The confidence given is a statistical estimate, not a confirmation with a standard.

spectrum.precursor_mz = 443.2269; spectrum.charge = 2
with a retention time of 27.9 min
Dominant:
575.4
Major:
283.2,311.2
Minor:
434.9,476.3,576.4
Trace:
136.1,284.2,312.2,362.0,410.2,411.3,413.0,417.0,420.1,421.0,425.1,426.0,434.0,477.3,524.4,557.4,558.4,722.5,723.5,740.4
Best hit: YFVNTNK
Reliability: 99%
Modifications: none; Backbone bonds with an ion: 4 of 6; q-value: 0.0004; Order taken from the database: T5-K7
Fragment matches: 283.2 (a2), 311.2 (b2), 410.2 (b3), 411.3 (b3 isotope), 434.0 (precursor-H2O++), 476.3 (y4), 477.3 (y4 isotope), 524.4 (b4), 557.4 (y5-H2O), 558.4 (y5-NH3), 575.4 (y5), 576.4 (y5 isotope), 722.5 (y6), 723.5 (y6 isotope)

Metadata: Species sampled: Clostridioides difficile 050-P50-2011. Digestion: trypsin. Fragmentation was carried out by CID, with LTQ Orbitrap Elite as the instrument. Fragment m/z values are accurate only to about 0.5.